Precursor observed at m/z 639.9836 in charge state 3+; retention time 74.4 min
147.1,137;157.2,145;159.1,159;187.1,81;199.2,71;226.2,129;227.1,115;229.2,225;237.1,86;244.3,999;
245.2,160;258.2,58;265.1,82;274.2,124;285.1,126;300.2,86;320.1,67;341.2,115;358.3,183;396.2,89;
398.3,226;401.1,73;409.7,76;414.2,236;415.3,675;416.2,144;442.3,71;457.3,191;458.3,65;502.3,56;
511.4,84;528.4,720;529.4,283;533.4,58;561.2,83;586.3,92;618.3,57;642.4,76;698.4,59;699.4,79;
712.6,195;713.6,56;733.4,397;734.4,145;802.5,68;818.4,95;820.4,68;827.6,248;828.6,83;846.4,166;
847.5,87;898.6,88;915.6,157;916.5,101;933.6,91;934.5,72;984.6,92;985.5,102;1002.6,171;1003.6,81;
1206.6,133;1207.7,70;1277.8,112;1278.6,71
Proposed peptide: FEHFGDLSSADAILGNPK (prob. 99%)
Molecular formula: C86H128N22O28 | Calculated mass: 1916.9268 Da | Share of listed intensity explained: 65% | Neutral mass: 1916.929 Da | Termini: one end was not made by the enzyme | Order not fixed by the main ion series: F1-H3
Peak identities: y1 at 147.1, y2-H2O at 226.2, y2 at 244.3, y3-NH3 at 341.2, y3 at 358.3, b3-H2O at 396.2, y4-NH3 at 398.3, b3 at 414.2, y4 at 415.3, y4 isotope at 416.2, y5 at 528.4, y5 isotope at 529.4, a4 at 533.4, b4 at 561.2, b5 at 618.3, y7 at 712.6, y7 isotope at 713.6, b6 at 733.4, b6 isotope at 734.4, a7 at 818.4, y8 at 827.6, y8 isotope at 828.6, b7 at 846.4, b7 isotope at 847.5, y9 at 898.6, b8 at 933.6, y10 at 985.5, b11 at 1206.6, b11 isotope at 1207.7, b12 at 1277.8, b12 isotope at 1278.6

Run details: Protease for the digest: trypsin. Dissociation method: HCD. Fragments were measured at unit resolution, so match them within 0.5 m/z.